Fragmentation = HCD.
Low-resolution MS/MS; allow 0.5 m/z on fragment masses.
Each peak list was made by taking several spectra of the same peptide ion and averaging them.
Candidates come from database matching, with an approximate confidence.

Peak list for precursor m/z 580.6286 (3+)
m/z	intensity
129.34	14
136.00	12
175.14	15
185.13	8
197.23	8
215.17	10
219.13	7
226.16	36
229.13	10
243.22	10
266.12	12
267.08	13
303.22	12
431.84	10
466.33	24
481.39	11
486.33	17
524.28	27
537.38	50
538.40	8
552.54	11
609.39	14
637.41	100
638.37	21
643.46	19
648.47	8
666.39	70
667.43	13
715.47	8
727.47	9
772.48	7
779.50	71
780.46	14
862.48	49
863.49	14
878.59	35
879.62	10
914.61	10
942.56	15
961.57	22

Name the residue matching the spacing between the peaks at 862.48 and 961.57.
The gap is 99.09, which matches valine (V), residue mass 99.07.

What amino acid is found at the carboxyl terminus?
Arginine, R.

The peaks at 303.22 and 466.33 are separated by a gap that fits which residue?
Between the peaks lies a gap of 163.11, matching tyrosine (Y), for which the residue mass is 163.06.

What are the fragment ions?
637.41 b5; 779.50 y7; 666.39 y6; 537.38 y5; 862.48 b7; 878.59 y8; 524.28 b4; 466.33 y4; 961.57 b8; 638.37 b5 iso1; 175.14 y1; 863.49 b7 iso1; 780.46 y7 iso1; 667.43 y6 iso1; 303.22 y3; 266.12 b2; 481.39 b8^2; 552.54 y10^2; 431.84 b7^2; 229.13 y2-NH3; 879.62 y8 iso1; 648.47 y6-H2O; 538.40 y5 iso1

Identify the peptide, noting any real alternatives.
{"HQEEIPQVLEAYGAR": "99%"}

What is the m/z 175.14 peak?
Ion: y1. m/z: 175.14. Corresponds to the last residue (R), charge 1+.

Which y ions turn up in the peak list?
y1, y3, y4, y5, y6, y7, y8 and y10.

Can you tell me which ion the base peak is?
m/z 637.41, ion b5, the first 5 residues (HQEEI), charge 1+.

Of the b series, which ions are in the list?
b2, b4, b5, b7 and b8.